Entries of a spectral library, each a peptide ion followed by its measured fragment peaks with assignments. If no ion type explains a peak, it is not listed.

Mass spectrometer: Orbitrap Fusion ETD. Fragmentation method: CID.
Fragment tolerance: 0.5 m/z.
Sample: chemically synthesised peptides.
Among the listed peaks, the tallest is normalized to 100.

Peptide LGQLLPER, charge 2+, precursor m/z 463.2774
171.14	2	b2
175.11	2	y1
299.18	24	b3
369.46	21	y6-H2O^2
378.32	27	y6^2
384.31	10	a4 or y3-NH3
401.27	100	y3
402.20	18	y3+i
412.29	27	b4
413.29	5	b4+i
454.14	11	parent-H2O^2
497.40	8	a5 or y4-NH3
508.35	12	b5-NH3
509.32	4	b5-NH3+i
514.31	51	y4
515.32	13	y4+i
525.36	58	b5
526.35	14	b5+i
627.43	39	y5
628.37	12	y5+i
755.55	2	y6
756.49	1	y6+i
812.50	7	y7
813.56	3	y7+i
Reliability: 99%

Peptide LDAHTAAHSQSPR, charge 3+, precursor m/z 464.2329
229.18	4	b2
364.66	15	y10^3
388.40	57	y11^3
409.18	8	b8^2 or a4
426.76	17	y12^3
437.15	5	b4
452.74	39	b9^2
458.35	100	parent-H2O^3
477.97	16	y9^2
487.27	5	y4
574.34	14	y5
575.34	4	y5+i
582.04	20	y11^2
639.51	13	y12^2
Reliability: 99%

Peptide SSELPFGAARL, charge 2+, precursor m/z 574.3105
286.11	9	b3-H2O
304.13	17	b3
359.28	8	y3
389.26	8	a4
399.20	10	b4-H2O
417.24	30	b4
418.26	5	b4+i
487.40	11	y5 or y9^2
508.97	23	b10^2
565.10	26	parent-H2O^2
661.37	4	b6
731.43	100	y7
732.40	36	y7+i
789.39	7	b8
844.46	8	y8
845.47	3	y8+i
860.42	3	b9
973.50	4	y9
Reliability: 99%